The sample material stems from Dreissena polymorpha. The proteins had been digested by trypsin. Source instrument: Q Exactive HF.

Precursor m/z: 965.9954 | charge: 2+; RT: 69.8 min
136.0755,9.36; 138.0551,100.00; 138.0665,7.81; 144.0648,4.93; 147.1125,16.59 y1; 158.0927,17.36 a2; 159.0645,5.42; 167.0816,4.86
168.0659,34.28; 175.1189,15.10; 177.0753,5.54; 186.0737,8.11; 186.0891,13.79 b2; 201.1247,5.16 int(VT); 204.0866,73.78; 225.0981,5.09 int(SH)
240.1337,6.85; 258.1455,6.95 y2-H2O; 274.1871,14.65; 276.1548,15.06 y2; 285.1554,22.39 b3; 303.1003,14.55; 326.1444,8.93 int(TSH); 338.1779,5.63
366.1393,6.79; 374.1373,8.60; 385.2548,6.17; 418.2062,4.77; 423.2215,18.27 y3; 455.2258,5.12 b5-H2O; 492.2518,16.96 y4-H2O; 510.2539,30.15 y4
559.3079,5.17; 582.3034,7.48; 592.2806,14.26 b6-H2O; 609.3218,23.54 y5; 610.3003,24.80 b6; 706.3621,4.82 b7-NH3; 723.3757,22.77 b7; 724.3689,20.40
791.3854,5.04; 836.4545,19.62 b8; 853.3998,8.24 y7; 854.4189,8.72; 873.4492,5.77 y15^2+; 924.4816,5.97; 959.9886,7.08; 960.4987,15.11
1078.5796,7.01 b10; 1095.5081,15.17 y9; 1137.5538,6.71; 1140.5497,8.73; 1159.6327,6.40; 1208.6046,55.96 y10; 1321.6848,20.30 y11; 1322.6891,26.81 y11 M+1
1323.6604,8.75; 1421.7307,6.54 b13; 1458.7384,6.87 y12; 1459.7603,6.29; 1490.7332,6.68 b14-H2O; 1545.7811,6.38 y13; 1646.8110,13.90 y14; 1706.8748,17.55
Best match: NAVTSHILEIEDVSFEK - 99%
Share of listed intensity explained: 50%
Bonds covered: 13 of 16
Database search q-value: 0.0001
Taxon: Dreissena polymorpha
Observed mass: 1929.976 Da
Order not fixed by the main ion series: N1-A2, E9-I10, E11-D12